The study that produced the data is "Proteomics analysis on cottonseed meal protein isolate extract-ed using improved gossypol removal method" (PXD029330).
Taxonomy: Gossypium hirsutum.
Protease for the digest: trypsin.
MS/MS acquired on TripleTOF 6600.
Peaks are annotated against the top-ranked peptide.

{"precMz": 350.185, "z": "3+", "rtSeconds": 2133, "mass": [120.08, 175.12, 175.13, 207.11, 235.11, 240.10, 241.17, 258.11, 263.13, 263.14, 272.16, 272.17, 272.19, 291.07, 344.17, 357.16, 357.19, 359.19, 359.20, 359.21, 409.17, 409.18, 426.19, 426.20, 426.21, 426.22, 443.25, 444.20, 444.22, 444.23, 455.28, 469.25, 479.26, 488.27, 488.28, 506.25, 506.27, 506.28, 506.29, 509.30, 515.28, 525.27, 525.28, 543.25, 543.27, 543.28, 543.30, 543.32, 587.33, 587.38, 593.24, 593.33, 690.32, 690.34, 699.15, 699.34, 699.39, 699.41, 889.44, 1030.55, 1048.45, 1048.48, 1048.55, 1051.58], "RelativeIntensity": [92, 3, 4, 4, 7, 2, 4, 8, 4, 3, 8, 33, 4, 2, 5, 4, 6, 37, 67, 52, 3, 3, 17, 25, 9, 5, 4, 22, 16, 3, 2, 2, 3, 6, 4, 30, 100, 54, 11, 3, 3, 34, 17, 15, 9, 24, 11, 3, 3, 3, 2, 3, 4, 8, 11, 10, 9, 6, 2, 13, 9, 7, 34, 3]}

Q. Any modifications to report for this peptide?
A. No modification to report.

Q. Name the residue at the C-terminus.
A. It is arginine (R).

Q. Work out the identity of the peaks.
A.
- 175.12: y1
- 272.17: y2
- 359.20: y3
- 506.27: y4
- 258.11: b2
- 444.20: b4
- 543.27: b5
- 690.34: b6
- 587.33: y5-18
- 240.10: b2-18
- 426.20: b4-18
- 525.27: b5-18
- 515.28: a5
- 207.11: FS-28 internal
- 235.11: FS internal
- 120.08: imm. F

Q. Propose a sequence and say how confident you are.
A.
- QEVSVFSPR (high, 99%)

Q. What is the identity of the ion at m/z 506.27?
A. The signal at m/z 506.27 is annotated y4: the last 4 residues (FSPR), charge 1+.

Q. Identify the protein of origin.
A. Legumin B (LEGB, P09800), residues 503 to 511 (not unique: other genes encoding it, 2).